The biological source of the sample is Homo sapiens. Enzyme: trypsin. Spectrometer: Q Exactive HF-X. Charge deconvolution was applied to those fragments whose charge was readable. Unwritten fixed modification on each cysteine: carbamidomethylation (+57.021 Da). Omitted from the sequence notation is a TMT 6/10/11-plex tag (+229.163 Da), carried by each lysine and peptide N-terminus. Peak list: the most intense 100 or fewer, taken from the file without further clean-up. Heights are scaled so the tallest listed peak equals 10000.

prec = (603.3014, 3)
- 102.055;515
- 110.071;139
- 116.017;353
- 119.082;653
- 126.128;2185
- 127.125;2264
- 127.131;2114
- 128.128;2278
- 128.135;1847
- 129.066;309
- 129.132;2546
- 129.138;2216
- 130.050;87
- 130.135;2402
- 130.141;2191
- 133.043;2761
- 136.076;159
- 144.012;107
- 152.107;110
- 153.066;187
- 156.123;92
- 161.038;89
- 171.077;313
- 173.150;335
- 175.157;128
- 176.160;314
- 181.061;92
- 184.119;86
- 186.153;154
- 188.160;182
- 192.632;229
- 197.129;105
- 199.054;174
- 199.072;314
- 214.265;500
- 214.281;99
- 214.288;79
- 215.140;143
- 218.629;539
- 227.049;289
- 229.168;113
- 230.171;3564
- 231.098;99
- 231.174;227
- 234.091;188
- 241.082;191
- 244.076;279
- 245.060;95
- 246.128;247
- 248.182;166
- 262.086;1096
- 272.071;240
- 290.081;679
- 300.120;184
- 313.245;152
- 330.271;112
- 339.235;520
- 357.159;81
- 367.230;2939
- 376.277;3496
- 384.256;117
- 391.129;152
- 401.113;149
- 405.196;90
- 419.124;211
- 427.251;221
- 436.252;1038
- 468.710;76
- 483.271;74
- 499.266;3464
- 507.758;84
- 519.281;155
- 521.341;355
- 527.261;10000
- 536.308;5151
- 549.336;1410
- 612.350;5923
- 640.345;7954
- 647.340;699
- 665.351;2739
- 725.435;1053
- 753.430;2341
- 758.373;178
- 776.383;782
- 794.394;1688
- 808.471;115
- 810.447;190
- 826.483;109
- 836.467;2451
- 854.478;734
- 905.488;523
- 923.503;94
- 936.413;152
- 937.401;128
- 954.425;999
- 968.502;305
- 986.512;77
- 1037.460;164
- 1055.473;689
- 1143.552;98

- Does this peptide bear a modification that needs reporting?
  None.

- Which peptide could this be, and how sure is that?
  1. HCLLTCEECK (prob. 0.99)

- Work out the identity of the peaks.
  527.261 b2 | 640.345 b3 | 612.350 a3 | 536.308 y2 | 230.171 cleaved tag | 376.277 y1 | 499.266 a2 | 367.230 b1 | 133.043 immonium C(cam) | 665.351 y3 | 129.132 tag reporter | 836.467 b5-18 | 130.135 tag reporter | 753.430 b4 | 128.128 tag reporter | 127.125 tag reporter | 129.138 tag reporter | 130.141 tag reporter | 126.128 tag reporter | 127.131 tag reporter | 128.135 tag reporter | 794.394 y4 | 262.086 int. TC | 725.435 a4 | 954.425 y5 | 776.383 y4-18 | 854.478 b5 | 647.340 y3-18 | 1055.473 y6 | 290.081 int. CE | 339.235 a1 | 102.055 immonium E | 244.076 int. TC-18 | 272.071 int. CE-18 | 231.174 cleaved tag isotope | 419.124 int. CEE | 234.091 int. TC-28 | 1037.460 y6-18 | 519.281 y2-17 | 391.129 int. TCE | 936.413 y5-18 | 401.113 int. CEE-18 | 215.140 int. LT | 110.071 immonium H | 937.401 y5-17 | 826.483 a5 | 197.129 int. LT-18 | 1143.552 b7 | 184.119 b1^2 | 507.758 b6^2 | 468.710 y5-18^2

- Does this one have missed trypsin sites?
  Missed sites: 0.

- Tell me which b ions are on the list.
  b1, b2, b3, b4, b5, b6 and b7.

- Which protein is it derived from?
  OCIA domain-containing protein 2 (OCIAD2, Q56VL3), residues 129 to 138.